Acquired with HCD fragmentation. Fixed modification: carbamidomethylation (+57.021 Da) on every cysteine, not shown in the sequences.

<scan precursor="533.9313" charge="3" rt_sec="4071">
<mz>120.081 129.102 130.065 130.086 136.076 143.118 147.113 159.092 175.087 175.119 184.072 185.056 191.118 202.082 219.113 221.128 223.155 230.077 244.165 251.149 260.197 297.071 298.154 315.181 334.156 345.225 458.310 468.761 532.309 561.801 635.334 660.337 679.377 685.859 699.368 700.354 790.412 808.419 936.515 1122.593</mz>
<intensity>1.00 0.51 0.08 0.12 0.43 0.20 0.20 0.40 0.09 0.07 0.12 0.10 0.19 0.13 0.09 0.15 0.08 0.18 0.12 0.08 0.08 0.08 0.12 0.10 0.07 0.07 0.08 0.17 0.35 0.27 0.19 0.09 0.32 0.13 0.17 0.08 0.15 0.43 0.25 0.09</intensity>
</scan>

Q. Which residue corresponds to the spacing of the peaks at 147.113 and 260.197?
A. A gap of 113.084 fits leucine or isoleucine (L/I), residue mass 113.084.

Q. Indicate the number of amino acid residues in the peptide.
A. Its length is 13 residues.

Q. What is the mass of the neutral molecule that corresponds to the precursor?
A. The neutral mass is 1598.772 Da, from (m/z − 1.00728) × 3.

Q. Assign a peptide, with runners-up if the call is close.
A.
- NDTFWKEFGTNIK (prob. 0.99)

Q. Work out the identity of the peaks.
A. Imm-F = 120.081, y1-H2O = 129.102, y7 = 808.419, Imm-W = 159.092, y5 = 532.309, y6 = 679.377, y9++ = 561.801, y8 = 936.515, y1 = 147.113, y10++ = 635.334, b2 = 230.077, y8++ = 468.761, y7-H2O = 790.412, a2 = 202.082, y11++ = 685.859, y1-NH3 = 130.086, int WK = 315.181, y9 = 1122.593, y2 = 260.197, int FW = 334.156

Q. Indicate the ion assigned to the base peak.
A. m/z 120.081 corresponds to Imm-F, i.e. the immonium ion of phenylalanine.

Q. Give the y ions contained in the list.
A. y1, y2, y5, y6, y7, y8, y9, y10 and y11.

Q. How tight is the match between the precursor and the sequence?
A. The calculated m/z is 533.9316, so the error is -0.5 ppm.

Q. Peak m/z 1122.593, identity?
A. m/z 1122.593 = y9; the last 9 residues (WKEFGTNIK), charge 1+.